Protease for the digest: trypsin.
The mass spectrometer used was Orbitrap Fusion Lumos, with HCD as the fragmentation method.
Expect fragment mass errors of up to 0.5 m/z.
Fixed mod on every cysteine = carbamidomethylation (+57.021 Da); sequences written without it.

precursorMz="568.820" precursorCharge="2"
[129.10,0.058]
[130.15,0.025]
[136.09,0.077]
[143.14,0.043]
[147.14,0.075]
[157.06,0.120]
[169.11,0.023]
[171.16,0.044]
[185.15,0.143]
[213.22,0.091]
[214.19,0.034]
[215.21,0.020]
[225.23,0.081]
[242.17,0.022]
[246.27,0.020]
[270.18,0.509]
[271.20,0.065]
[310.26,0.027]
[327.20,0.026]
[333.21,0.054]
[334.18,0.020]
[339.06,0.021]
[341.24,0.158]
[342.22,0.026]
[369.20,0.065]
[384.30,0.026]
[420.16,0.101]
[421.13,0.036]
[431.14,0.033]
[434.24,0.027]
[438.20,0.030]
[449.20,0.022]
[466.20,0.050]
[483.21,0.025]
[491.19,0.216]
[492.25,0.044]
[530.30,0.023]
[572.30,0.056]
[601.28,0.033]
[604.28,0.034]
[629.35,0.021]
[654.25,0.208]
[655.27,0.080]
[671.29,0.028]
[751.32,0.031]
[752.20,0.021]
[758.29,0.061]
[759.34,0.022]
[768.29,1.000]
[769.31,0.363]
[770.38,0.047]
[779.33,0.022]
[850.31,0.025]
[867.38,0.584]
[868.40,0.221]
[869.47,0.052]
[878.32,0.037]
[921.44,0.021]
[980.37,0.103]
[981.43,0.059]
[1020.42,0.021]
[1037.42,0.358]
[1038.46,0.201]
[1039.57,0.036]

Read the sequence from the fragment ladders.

The precursor at m/z 568.820, charge 2+, has a neutral mass of 1135.625 Da.

For the y series, read from the C-terminus and start from water plus a proton (19.018):
y1 147.14: +128.12 = K/Q
y? 333.21: +186.07 = possibly W, or A + D, or E + G, or S + V
y? 420.16: +86.95 = S
y? 491.19: +71.03 = A
y? 654.25: +163.06 = Y
y? 768.29: +114.04 = N
y? 867.38: +99.09 = V
y? 980.37: +112.99 = L/I
y? 1037.42: +57.05 = G
Difference between MH+ and the last y ion: 99.21 = V

b ladder, starting at 1.007 for a proton, read from the N-terminus:
b? 157.06: +156.05 = possibly R, or G + V
b? 270.18: +113.12 = L/I
b? 369.20: +99.02 = V
b? 483.21: +114.01 = N

From these steps alone: VGLVNYAS[186.07](K/Q). Read L as L or I.

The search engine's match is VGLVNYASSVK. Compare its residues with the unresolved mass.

186.07 Da is SV, whose residues add up to 186.100.
Its calculated mass is 1135.624 Da, and the precursor gives 1135.625.

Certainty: confident
Annotation:
| m/z | ion |
|---|---|
| 147.14 | y1 |
| 333.21 | y3 |
| 420.16 | y4 |
| 491.19 | y5 |
| 654.25 | y6 |
| 768.29 | y7 |
| 867.38 | y8 |
| 434.24 | y8^2+ |
| 980.37 | y9 |
| 1037.42 | y10 |
| 157.06 | b2 |
| 270.18 | b3 |
| 369.20 | b4 |
| 483.21 | b5 |
| 751.32 | y7-NH3 |
| 850.31 | y8-NH3 |
| 1020.42 | y10-NH3 |
| 466.20 | b5-NH3 |
| 629.35 | b6-NH3 |
| 242.17 | a3 |
| 341.24 | a4 |
| 136.09 | Imm-Y |
| 421.13 | y4 isotope |
| 492.25 | y5 isotope |
| 655.27 | y6 isotope |
| 769.31 | y7 isotope |
| 868.40 | y8 isotope |
| 981.43 | y9 isotope |
| 1038.46 | y10 isotope |